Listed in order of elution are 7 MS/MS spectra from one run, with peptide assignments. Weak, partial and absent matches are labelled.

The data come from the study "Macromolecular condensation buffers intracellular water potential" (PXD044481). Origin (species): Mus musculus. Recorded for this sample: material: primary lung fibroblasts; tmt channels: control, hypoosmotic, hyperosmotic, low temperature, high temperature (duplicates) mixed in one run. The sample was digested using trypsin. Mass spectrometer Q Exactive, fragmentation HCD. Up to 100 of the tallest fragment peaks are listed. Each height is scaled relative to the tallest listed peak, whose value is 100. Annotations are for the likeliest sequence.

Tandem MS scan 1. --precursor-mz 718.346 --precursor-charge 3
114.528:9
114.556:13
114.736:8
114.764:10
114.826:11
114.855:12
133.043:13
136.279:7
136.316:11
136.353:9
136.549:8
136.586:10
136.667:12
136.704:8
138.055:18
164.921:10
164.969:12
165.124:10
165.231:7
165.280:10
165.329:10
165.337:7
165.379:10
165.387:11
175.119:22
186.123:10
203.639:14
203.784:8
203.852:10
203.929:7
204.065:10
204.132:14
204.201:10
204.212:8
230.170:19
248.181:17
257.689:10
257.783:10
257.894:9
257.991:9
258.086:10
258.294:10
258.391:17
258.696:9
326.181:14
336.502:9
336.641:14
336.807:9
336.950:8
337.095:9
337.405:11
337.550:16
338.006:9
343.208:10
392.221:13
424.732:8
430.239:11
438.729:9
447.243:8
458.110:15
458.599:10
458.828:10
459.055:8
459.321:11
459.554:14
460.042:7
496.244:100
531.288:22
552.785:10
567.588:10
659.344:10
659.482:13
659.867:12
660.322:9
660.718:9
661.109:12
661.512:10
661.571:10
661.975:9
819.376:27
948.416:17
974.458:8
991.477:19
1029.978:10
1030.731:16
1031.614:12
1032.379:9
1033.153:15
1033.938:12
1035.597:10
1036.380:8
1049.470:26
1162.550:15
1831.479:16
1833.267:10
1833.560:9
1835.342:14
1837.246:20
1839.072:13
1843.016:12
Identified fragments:
mz,ion
496.244,b6^2
819.376,y7
1049.470,y9
175.119,y1
531.288,y5
230.170,intact tag
991.477,b6
948.416,y8
1162.550,y10
326.181,y3-NH3
133.043,imm. C(cam)
430.239,y4
459.321,a2
659.344,y6
552.785,b7^2
343.208,y3
438.729,b5^2
974.458,b6-NH3
Best hit: [+229.1629]-RTTC[+57.0215]QDITEC[+57.0215]QTSPAR [very high, 99%]
Theoretical neutral mass: 2152.0204 Da | Backbone bonds with an ion: 10 of 15 | Peptide ends: one end was not made by the enzyme

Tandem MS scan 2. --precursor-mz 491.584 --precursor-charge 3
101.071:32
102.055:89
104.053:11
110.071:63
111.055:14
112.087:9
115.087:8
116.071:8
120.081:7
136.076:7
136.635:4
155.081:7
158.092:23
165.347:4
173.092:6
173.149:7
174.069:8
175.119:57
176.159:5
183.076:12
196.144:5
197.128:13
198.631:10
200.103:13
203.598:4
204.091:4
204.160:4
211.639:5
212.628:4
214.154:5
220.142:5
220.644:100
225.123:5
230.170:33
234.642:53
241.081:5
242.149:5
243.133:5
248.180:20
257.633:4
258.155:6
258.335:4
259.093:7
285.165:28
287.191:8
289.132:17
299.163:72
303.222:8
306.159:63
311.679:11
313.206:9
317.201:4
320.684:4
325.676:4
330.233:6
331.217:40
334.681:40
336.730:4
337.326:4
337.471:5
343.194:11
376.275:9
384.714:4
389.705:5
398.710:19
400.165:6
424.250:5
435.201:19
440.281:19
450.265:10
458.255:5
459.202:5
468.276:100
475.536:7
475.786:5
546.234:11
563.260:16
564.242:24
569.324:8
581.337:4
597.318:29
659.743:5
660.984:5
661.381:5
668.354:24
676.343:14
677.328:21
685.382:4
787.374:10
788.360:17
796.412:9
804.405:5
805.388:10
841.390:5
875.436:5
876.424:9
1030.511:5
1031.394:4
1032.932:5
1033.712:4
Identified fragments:
mz,ion
468.276,b2
102.055,imm. E
299.163,b3^2
306.159,y2
110.071,imm. H
175.119,y1
234.642,b2^2
331.217,b1
334.681,b4^2
230.170,intact tag
101.071,imm. Q
597.318,b3
668.354,b4
564.242,y4
158.092,y1-NH3
677.328,y5
440.281,a2
435.201,y3
398.710,b5^2
289.132,y2-NH3
788.360,y6-NH3
200.103,internal AQ
104.053,imm. M
546.234,y4-H2O
787.374,y6-H2O
450.265,b2-H2O
805.388,y6
876.424,y7
112.087,imm. R-NH3
796.412,b5
569.324,a3
303.222,a1
259.093,internal Q[+0.9840]E
242.149,internal QI
241.081,internal Q[+0.9840]E-H2O
389.705,b5-H2O^2
214.154,internal QI-CO
243.133,internal IQ[+0.9840]
325.676,b4-H2O^2
Best hit: [+229.1629]-THEAQIQ[+0.9840]EMR [high, 95%]
Theoretical neutral mass: 1471.7292 Da | Backbone bonds with an ion: 9 of 9

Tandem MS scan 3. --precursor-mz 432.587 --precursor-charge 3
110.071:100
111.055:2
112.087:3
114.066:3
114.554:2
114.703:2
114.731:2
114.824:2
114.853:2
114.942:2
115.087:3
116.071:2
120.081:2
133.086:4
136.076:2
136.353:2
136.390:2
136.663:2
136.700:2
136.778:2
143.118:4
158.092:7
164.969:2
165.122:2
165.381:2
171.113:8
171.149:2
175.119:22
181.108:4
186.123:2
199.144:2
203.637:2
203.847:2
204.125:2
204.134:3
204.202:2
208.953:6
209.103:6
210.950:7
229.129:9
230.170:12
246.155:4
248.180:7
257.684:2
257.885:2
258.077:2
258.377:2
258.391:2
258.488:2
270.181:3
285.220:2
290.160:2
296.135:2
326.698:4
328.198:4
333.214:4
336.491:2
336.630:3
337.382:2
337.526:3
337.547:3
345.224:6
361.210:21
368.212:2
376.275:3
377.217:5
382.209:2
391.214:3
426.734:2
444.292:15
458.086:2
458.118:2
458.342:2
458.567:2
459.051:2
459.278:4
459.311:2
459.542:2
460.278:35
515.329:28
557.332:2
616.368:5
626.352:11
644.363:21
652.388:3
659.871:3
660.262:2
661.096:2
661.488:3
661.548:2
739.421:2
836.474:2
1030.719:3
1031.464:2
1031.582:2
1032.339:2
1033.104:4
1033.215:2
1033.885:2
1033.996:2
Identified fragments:
mz,ion
110.071,imm. H
460.278,b2
515.329,y5
175.119,y1
361.210,b1
644.363,b4
444.292,y4
230.170,intact tag
626.352,b4-H2O
229.129,y2-NH3
171.113,internal AV
158.092,y1-NH3
345.224,y3
209.103,internal HA
616.368,a4
328.198,y3-NH3
333.214,a1
181.108,internal HA-CO
143.118,internal AV-CO
246.155,y2
326.698,y6^2
270.181,internal AVV
391.214,b5^2
112.087,imm. R-NH3
652.388,y6
557.332,b3
739.421,y7
382.209,b5-H2O^2
171.149,internal VV-CO
199.144,internal VV
836.474,y8
426.734,b6^2
296.135,internal SHA
Best hit: [+229.1629]-MVPSHAVVAR [very high, 99%]
Theoretical neutral mass: 1294.7383 Da | Backbone bonds with an ion: 9 of 9 | Peptide ends: one end was not made by the enzyme

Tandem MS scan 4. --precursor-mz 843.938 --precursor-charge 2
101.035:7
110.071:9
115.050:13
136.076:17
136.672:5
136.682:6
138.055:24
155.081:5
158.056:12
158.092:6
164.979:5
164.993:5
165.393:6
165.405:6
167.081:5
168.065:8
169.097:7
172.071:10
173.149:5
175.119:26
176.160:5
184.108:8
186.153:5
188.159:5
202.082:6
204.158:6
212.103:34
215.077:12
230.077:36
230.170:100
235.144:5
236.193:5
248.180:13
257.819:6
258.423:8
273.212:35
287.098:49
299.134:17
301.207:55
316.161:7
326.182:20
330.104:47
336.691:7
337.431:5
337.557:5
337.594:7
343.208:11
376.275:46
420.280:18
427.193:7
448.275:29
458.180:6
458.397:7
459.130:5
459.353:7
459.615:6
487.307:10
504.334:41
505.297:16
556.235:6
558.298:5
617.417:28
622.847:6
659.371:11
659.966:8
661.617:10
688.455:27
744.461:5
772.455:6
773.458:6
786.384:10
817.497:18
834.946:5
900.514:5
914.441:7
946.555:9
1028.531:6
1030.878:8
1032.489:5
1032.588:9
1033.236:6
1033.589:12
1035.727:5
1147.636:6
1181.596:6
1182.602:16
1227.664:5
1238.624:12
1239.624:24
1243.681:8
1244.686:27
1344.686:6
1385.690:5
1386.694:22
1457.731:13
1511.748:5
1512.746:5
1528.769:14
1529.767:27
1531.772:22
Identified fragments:
mz,ion
230.170,intact tag
301.207,b1
273.212,a1
212.103,internal GPG
448.275,b2
175.119,y1
1239.624,b12-NH3
1386.694,y15+i
326.182,y3-NH3
420.280,a2
505.297,b3
1182.602,b11-NH3
1238.624,y14
659.371,b5
343.208,y3
786.384,y9
914.441,y10
773.458,b6+i
772.455,b6
1181.596,y13
158.092,y1-NH3
558.298,y6
744.461,a6
1385.690,y15
900.514,b7
Best hit: [+229.1629]-AFGPGLQGGNAGSPAR isolated at M+1 [high, 85%]; else something unlisted [very low, 15%]
Theoretical neutral mass: 1684.8848 Da | Backbone bonds with an ion: 9 of 15

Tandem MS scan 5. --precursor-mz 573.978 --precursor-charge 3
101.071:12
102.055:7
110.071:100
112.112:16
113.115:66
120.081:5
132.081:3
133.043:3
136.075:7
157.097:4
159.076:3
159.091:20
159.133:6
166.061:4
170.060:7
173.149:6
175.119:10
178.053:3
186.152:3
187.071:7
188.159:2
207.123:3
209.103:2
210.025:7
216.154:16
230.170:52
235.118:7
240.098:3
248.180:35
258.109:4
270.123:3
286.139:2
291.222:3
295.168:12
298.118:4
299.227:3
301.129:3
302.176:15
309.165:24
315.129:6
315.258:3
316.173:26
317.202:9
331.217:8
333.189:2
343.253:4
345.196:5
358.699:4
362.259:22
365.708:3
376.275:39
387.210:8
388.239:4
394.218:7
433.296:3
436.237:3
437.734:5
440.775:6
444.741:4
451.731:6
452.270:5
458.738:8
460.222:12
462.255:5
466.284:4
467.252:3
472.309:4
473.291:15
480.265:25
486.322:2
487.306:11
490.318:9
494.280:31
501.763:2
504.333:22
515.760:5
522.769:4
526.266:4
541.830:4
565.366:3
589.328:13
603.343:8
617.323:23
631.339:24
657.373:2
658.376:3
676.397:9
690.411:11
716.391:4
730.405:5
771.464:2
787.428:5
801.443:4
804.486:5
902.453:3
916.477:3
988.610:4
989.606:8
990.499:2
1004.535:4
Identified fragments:
mz,ion
110.071,imm. H
230.170,intact tag
376.275,y1
494.280,b2
316.173,b3^2
631.339,b3
504.333,y2
159.091,imm. W
101.071,imm. Q
690.411,y3
487.306,y2-NH3
331.217,b1
458.738,y5-NH3^2
603.343,a3
136.075,imm. Y
394.218,b5^2
451.731,b6^2
787.428,b5
730.405,b4
515.760,b7^2
801.443,y4-NH3
466.284,a2
916.477,y5-NH3
467.252,y5^2
365.708,b4^2
902.453,b6
486.322,y2-H2O
Best hit: [+229.1629]-TYHVGDQWQK[+229.1629] [moderate, 75%]; else something unlisted [very low, 25%]

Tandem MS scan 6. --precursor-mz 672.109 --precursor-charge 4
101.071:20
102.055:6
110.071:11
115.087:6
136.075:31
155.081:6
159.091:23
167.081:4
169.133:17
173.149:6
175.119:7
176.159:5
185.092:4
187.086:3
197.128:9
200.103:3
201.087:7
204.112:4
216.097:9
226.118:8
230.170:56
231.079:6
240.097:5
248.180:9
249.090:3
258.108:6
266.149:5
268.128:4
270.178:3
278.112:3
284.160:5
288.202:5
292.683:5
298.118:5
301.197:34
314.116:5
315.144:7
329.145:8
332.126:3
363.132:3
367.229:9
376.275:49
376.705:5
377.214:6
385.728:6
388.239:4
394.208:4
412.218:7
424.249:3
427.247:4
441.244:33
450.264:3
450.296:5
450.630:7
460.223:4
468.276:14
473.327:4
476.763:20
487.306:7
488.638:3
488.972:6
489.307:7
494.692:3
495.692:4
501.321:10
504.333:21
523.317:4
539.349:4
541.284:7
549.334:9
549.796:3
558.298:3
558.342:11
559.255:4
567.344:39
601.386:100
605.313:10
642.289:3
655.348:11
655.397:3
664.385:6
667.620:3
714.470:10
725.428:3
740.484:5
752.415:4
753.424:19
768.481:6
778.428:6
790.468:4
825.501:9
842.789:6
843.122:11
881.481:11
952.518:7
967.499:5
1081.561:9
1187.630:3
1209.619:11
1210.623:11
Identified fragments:
mz,ion
601.386,y3
230.170,intact tag
376.275,y1
567.344,b3
301.197,y3^2
441.244,b5^2
159.091,imm. W
504.333,y2
101.071,imm. Q
476.763,b6^2
753.424,b4
169.133,internal PV-CO
468.276,b2
881.481,b5
1210.623,b8+i
110.071,imm. H
1209.619,b8
605.313,b8^2
714.470,y4
1081.561,b7
367.229,b1
197.128,internal PV
549.334,b3-H2O
226.118,internal QP
329.145,internal QAE
541.284,b7^2
487.306,y2-NH3
412.218,internal QPVS
201.087,internal AE
952.518,b6
315.144,internal WQ
231.079,internal M[+15.9949]T-H2O
377.214,b4^2
102.055,imm. E
258.108,internal EQ
240.097,internal EQ-H2O
284.160,internal PVS
292.683,y3-NH3^2
266.149,internal PVS-H2O
539.349,a3
249.090,internal M[+15.9949]T
200.103,internal QA
450.264,b2-H2O
725.428,a4
Best hit: [+229.1629]-HTVWQAEQPVSQ[+0.9840]M[+15.9949]TTLPQK[+229.1629] isolated at M+1 [moderate, 65%]; else [+229.1629]-HTVWQAEQPVSQM[+15.9949]TTLPQK[+229.1629] isolated at M+2 [very low, 20%]; else something unlisted [very low, 15%]

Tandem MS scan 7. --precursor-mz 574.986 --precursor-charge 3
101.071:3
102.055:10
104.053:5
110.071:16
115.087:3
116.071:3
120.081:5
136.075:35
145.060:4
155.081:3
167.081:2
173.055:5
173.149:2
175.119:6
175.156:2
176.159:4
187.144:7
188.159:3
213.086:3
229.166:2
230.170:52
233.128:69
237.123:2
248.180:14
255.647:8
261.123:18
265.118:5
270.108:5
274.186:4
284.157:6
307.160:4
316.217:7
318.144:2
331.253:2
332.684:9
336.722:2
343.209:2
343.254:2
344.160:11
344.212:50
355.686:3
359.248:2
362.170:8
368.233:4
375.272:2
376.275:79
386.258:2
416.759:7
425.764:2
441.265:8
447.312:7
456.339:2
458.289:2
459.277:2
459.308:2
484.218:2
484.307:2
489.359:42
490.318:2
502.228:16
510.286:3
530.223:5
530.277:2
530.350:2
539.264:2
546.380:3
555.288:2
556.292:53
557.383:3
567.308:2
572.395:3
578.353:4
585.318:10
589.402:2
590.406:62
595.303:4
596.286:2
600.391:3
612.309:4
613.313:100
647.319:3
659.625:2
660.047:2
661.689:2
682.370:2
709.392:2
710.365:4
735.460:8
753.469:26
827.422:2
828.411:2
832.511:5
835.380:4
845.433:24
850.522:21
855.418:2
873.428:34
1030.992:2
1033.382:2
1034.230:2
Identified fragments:
mz,ion
613.313,b4
376.275,y1
233.128,internal PY-CO
590.406,y3
556.292,b3
230.170,intact tag
344.212,b1
489.359,y2
136.075,imm. Y
873.428,b6
753.469,y4
845.433,a6
850.522,y5
261.123,internal PY
344.160,internal PYT-H2O
585.318,a4
362.170,internal PYT
441.265,b2
735.460,y4-H2O
416.759,y5-H2O^2
316.217,a1
270.108,internal PN[+0.9840]G
173.055,internal N[+0.9840]G
832.511,y5-H2O
265.118,internal YT
530.223,internal PN[+0.9840]GPY
595.303,b4-H2O
710.365,b5
368.233,y4-H2O^2
145.060,internal N[+0.9840]G-CO
572.395,y3-H2O
213.086,internal PN[+0.9840]
155.081,internal GP
539.264,b3-NH3
318.144,internal GPY
359.248,y1-NH3
596.286,b4-NH3
855.418,b6-H2O
237.123,internal YT-CO
682.370,a5
425.764,y5^2
Best hit: [+229.1629]-NPN[+0.9840]GPYPYTLK[+229.1629] [very high, 99%]
Theoretical neutral mass: 1721.9394 Da | Backbone bonds with an ion: 10 of 10